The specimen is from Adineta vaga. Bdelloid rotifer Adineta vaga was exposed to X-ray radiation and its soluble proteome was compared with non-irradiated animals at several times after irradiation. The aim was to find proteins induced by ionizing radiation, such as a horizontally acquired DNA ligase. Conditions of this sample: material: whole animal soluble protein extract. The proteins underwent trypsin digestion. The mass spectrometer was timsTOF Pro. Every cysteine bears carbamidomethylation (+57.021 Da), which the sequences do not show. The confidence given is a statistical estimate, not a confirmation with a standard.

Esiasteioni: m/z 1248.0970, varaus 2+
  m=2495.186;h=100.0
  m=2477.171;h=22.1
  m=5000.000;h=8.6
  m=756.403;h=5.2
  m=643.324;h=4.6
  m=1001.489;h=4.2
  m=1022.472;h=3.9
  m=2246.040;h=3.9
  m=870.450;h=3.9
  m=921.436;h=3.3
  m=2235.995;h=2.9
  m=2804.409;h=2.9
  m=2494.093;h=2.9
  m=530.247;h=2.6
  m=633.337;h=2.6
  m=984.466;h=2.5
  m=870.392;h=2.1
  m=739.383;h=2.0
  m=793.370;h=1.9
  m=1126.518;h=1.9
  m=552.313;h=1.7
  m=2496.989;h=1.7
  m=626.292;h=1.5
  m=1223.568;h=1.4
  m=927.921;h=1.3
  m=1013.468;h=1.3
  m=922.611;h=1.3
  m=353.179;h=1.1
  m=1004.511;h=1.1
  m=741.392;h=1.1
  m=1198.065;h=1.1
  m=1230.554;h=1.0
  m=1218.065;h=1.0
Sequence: QLQCLINMGKSVTTQCQNMLK
ID confidence: weak, 45%
Could also be: QLQCLLNMGKSVTTQCQNMLK - weak, 45%
The sequence fits with Ile and with Leu.
Annotation, assuming the first:
  m=2495.186;h=100.0 ?
  m=2477.171;h=22.1 ?
  m=5000.000;h=8.6 ?
  m=756.403;h=5.2 b6
  m=643.324;h=4.6 b5
  m=1001.489;h=4.2 b8
  m=1022.472;h=3.9 y8
  m=2246.040;h=3.9 ?
  m=870.450;h=3.9 b7
  m=921.436;h=3.3 y7
  m=2235.995;h=2.9 b19
  m=2804.409;h=2.9 ?
  m=2494.093;h=2.9 ?
  m=530.247;h=2.6 b4
  m=633.337;h=2.6 y5
  m=984.466;h=2.5 b8-NH3
  m=870.392;h=2.1 ?
  m=739.383;h=2.0 b6-NH3
  m=793.370;h=1.9 y6
  m=1126.518;h=1.9 ?
  m=552.313;h=1.7 ?
  m=2496.989;h=1.7 ?
  m=626.292;h=1.5 b5-NH3
  m=1223.568;h=1.4 ?
  m=927.921;h=1.3 ?
  m=1013.468;h=1.3 ?
  m=922.611;h=1.3 ?
  m=353.179;h=1.1 b3-NH3
  m=1004.511;h=1.1 ?
  m=741.392;h=1.1 ?
  m=1198.065;h=1.1 ?
  m=1230.554;h=1.0 ?
  m=1218.065;h=1.0 ?